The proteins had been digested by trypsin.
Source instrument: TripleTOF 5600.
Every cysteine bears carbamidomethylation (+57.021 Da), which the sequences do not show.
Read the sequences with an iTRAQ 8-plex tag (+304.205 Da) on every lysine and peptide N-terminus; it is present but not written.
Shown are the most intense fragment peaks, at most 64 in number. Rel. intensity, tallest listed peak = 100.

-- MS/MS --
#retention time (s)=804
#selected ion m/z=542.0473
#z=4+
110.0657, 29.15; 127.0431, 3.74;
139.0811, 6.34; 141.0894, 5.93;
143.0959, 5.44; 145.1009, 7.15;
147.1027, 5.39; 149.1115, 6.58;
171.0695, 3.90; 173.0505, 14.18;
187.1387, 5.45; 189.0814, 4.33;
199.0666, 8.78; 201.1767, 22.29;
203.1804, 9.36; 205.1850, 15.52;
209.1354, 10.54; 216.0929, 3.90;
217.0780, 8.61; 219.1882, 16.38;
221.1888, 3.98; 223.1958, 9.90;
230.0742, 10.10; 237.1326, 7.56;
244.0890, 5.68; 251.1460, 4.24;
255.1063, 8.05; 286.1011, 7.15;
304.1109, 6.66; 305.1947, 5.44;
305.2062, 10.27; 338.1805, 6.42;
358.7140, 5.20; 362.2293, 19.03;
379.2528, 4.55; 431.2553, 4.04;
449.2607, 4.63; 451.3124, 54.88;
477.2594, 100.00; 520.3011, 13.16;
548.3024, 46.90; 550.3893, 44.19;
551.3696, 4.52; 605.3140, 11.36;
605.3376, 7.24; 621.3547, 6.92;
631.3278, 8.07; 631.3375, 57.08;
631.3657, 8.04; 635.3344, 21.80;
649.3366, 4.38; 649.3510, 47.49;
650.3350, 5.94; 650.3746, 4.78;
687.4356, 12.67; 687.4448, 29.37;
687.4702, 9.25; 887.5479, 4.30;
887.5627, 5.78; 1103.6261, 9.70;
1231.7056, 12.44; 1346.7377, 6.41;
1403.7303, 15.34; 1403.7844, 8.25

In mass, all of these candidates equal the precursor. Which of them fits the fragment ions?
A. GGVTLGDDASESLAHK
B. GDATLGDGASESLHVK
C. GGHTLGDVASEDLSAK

B
Matches among the b and y ions: 3 for A, 12 for B and 3 for C.

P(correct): 0.99
Assigned peaks: 237.13 is internal HV, 338.18 is internal SLH, 362.23 is b1, 449.26 is a2, 451.31 is y1, 477.26 is b2, 520.30 is a3, 548.30 is b3, 550.39 is y2, 621.35 is a4, 631.34 is b4-H2O, 649.35 is b4, 687.44 is y3, 887.56 is y5, 1103.63 is y7, 1231.71 is y9, 1346.74 is y10, 1403.73 is y11